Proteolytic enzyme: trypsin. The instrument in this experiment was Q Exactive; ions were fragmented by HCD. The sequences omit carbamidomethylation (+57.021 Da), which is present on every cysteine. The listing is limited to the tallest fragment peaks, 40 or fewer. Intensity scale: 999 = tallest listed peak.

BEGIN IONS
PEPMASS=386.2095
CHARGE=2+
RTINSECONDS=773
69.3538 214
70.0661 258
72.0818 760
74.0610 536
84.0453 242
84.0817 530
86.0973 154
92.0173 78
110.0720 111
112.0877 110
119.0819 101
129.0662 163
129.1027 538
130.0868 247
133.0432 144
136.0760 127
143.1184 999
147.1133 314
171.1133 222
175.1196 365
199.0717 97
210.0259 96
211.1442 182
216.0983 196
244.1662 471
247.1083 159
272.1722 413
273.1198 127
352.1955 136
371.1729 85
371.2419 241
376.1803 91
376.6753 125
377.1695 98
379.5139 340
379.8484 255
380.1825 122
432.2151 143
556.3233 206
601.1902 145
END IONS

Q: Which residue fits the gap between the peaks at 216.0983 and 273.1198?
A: The gap equals 57.0215 and corresponds to glycine (G), which has a residue mass of 57.0215.

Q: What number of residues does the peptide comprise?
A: The peptide is 7 residues long.

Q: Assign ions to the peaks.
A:
| m/z | ion |
|---|---|
| 175.12 | y1 |
| 272.17 | y2 |
| 371.24 | y3 |
| 556.32 | y5 |
| 216.10 | b2 |
| 273.12 | b3 |
| 199.07 | b2-NH3 |
| 74.06 | a1 |
| 70.07 | immonium P |
| 72.08 | immonium V |
| 84.05 | immonium Q-NH3 |
| 112.09 | immonium R-NH3 |

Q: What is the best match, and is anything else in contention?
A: TNGQVPR
Reliability: secure, 98%

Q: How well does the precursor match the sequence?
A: The error is +1.2 ppm, given a calculated m/z of 386.2090.

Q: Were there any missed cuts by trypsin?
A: The peptide contains none.